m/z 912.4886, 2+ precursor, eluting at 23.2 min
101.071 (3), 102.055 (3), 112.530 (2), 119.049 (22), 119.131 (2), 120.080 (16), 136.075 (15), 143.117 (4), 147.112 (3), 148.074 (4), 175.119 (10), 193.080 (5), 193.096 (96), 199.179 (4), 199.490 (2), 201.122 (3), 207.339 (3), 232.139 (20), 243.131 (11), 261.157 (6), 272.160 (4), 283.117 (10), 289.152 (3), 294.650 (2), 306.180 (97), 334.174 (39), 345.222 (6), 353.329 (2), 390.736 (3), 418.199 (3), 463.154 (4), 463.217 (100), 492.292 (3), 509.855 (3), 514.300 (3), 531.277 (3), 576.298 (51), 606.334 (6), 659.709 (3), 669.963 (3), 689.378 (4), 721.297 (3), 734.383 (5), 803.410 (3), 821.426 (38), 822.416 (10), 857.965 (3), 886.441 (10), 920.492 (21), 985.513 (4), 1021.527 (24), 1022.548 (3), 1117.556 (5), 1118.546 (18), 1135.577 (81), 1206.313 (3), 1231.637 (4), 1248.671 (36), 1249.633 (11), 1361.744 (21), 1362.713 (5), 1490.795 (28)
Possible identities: {"(+57.02)-YLELLNTVSQNFIGR": "70%", "anything else": "30%"}
What each peak is: 175.12: y1, 232.14: y2, 345.22: y3, 492.29: y4, 606.33: y5, 734.38: y6, 821.43: y7, 920.49: y8, 1021.53: y9, 1135.58: y10, 1248.67: y11, 1361.74: y12, 1490.80: y13, 334.17: b2, 463.22: b3, 576.30: b4, 689.38: b5, 803.41: y7-18, 1117.56: y10-18, 1118.55: y10-17, 1231.64: y11-17, 985.51: b8-18, 193.10: a1, 306.18: a2, 201.12: internal TV, 243.13: internal LE, 261.16: internal FI, 101.07: imm Q, 102.06: imm E, 120.08: imm F, 136.08: imm Y

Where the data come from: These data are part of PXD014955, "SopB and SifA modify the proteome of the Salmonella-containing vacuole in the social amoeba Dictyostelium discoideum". The study covers Dictyostelium discoideum and Salmonella enterica subsp. enterica serovar Typhimurium str. 14028S. Recorded for this sample: fraction: gel slice 6. Digestion enzyme: trypsin. Spectra were recorded on Q Exactive using HCD fragmentation.